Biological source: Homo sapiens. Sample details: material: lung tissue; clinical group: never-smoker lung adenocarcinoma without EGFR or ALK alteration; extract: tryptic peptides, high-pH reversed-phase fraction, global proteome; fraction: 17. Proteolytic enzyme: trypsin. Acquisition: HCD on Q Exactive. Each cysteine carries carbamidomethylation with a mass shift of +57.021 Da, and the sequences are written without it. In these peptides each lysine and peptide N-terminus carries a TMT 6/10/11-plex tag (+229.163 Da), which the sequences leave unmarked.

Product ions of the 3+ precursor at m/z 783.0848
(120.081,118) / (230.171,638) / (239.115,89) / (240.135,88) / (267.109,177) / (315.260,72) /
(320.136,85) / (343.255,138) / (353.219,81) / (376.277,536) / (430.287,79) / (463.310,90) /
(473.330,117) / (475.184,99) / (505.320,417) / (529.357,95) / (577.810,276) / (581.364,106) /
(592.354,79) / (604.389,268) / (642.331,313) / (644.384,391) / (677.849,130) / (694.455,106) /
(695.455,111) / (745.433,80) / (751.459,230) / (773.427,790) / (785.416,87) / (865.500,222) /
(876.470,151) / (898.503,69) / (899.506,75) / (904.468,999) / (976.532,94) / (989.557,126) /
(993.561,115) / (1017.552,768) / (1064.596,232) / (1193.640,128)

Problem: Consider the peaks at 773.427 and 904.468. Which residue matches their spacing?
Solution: Difference 131.041, in line with methionine (M) (residue mass 131.040).

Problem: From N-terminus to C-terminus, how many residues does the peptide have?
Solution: Length: 16 residues.

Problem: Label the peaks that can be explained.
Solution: 376.277 y1 +K, 505.320 y2 +E, 604.389 y3 +V, 751.459 y4 +F, 865.500 y5 +N, 993.561 y6 +Q, 1064.596 y7 +A, 1193.640 y8 +E, 343.255 b1 +L, 430.287 b2 +S, 529.357 b3 +V, 644.384 b4 +D, 773.427 b5 +E, 904.468 b6 +M, 1017.552 b7 +I, 577.810 b8²⁺ +H, 642.331 b9²⁺ +E, 677.849 b10²⁺ +A, 976.532 y6-NH3, 315.260 a1, 745.433 a5, 876.470 a6, 989.557 a7, 239.115 internal HE-CO, 267.109 internal HE, 475.184 internal VDEM, 120.081 immonium F, 230.171 intact tag

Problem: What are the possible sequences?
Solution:
  LSVDEMIHEAQNFVEK (confidence 0.99)